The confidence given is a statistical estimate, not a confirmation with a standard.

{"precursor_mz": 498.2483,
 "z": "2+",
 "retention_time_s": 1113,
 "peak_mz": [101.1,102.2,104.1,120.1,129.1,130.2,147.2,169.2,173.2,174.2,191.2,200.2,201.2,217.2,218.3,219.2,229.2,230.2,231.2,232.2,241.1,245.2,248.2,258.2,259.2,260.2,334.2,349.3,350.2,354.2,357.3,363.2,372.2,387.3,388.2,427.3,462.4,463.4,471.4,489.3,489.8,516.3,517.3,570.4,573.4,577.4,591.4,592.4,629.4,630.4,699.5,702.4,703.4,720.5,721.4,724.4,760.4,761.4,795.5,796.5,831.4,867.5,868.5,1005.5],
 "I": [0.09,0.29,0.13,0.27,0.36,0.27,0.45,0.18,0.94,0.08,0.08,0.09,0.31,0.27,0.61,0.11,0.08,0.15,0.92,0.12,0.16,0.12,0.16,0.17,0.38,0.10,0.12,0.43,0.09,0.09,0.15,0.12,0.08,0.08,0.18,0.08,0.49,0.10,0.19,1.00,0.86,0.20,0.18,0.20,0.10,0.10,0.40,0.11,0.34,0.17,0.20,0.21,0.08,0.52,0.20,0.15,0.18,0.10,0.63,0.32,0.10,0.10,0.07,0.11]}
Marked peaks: 147.2: y1 +K; 218.3: y2 +A; 349.3: y3 +M; 462.4: y4 +L; 591.4: y5 +E; 720.5: y6 +E; 867.5: y7 +F; 129.1: y1-H2O; 200.2: y2-H2O; 201.2: y2-NH3; 573.4: y5-H2O; 702.4: y6-H2O; 258.2: b2-H2O; 259.2: b2-NH3; 387.3: b3-H2O; 388.2: b3-NH3; 516.3: b4-H2O; 629.4: b5-H2O; 760.4: b6-H2O; 831.4: b7-H2O; 101.1: a1; 248.2: a2; 489.3: parent-H2O 2+; 104.1: M immonium; 120.1: F immonium; 350.2: y3 iso1; 463.4: y4 iso1; 592.4: y5 iso1; 721.4: y6 iso1; 868.5: y7 iso1
Leading candidate: QFEELMAK
Match probability: 0.99
Could also be: none
Chemical formula: C44H70N10O14S
Theoretical neutral mass: 994.4794 Da
Precursor mass error: +2.7 ppm
Explained intensity: 50%
Bond coverage: 7 of 7
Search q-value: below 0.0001
Taxon: Nitrosopumilus maritimus
Residues whose order the peaks leave open: none

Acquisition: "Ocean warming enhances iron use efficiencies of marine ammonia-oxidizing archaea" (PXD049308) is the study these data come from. Species of origin: Nitrosopumilus maritimus SCM1. Sample details: strain: SCM1; material: whole cells; medium: trace metal clean medium with 1 mM ammonia. enzyme=trypsin. The spectra were recorded on Orbitrap Fusion. Low-resolution MS/MS; allow 0.5 m/z on fragment masses.